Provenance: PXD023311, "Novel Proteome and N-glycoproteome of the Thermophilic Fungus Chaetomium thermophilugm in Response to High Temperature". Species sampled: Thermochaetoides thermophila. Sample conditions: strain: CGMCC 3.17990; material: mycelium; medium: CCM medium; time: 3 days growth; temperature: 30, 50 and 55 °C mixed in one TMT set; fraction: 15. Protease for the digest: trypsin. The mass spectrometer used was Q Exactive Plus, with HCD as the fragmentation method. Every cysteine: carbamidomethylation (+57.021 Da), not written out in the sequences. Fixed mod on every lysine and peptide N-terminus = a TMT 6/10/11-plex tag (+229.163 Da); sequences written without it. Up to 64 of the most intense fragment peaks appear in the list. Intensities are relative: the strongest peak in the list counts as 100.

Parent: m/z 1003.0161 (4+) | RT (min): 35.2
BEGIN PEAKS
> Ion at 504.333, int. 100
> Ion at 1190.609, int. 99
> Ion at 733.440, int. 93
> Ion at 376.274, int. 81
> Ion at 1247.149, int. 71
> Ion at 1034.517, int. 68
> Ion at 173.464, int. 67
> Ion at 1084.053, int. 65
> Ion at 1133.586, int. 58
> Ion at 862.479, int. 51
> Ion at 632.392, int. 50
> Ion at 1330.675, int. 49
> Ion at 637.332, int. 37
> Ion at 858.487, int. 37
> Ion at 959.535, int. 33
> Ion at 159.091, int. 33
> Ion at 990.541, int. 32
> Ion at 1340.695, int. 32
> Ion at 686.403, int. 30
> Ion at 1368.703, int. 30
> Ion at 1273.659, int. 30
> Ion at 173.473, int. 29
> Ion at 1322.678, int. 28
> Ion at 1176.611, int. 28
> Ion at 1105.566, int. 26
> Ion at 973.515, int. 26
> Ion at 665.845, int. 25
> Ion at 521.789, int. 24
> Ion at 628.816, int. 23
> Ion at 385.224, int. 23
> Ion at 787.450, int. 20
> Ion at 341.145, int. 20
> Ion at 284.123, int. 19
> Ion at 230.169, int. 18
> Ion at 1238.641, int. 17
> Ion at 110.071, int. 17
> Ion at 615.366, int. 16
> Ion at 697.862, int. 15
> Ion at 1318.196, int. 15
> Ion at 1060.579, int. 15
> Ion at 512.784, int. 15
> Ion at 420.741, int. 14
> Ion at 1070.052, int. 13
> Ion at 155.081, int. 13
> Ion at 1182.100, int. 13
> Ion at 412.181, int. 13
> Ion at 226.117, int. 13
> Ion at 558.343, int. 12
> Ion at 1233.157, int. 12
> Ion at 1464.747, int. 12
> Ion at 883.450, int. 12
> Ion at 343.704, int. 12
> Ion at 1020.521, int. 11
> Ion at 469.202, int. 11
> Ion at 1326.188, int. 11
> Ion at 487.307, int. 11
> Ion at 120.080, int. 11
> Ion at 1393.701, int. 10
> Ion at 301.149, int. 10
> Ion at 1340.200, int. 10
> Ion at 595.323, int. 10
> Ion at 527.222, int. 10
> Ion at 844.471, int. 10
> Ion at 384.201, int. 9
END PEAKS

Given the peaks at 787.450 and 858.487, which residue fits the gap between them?
Measured gap 71.037 versus residue mass 71.037: a match to alanine (A).

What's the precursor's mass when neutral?
It is 4008.035 Da, since (m/z − 1.00728) × 4 gives that value.

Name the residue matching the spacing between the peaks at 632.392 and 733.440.
Measured gap 101.048 versus residue mass 101.048: a match to threonine (T).

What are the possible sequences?
1. VTQQTATTFDAAATFFHVVNIWGPADQETQQK (0.99)

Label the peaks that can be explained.
* 110.07 = immonium H
* 120.08 = immonium F
* 155.08 = GP internal
* 159.09 = immonium W
* 226.12 = GPA internal
* 230.17 = intact tag
* 284.12 = PAD internal
* 301.15 = QTA internal
* 341.15 = GPAD internal
* 376.27 = y1
* 384.20 = FHV internal
* 412.18 = PADQ internal
* 487.31 = y2-NH3
* 504.33 = y2
* 558.34 = b3
* 615.37 = y3-NH3
* 628.82 = y9-NH3^2+
* 632.39 = y3
* 637.33 = y9^2+
* 665.85 = y10^2+
* 686.40 = b4
* 733.44 = y4
* 787.45 = b5
* 844.47 = y5-H2O
* 858.49 = b6
* 862.48 = y5
* 959.54 = b7
* 973.52 = y6-NH3
* 990.54 = y6
* 1034.52 = b17^2+
* 1060.58 = b8
* 1084.05 = b18^2+
* 1105.57 = y7
* 1133.59 = b19^2+
* 1176.61 = y8
* 1182.10 = b20-NH3^2+
* 1190.61 = b20^2+
* 1238.64 = b21-NH3^2+
* 1247.15 = b21^2+
* 1273.66 = y9
* 1322.68 = b10
* 1330.68 = y10
* 1340.20 = b22^2+
* 1368.70 = b23^2+
* 1464.75 = b12

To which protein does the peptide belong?
Uncharacterized protein (CTHT_0055590, G0SC19, Chaetomium thermophilum), residues 112 to 143.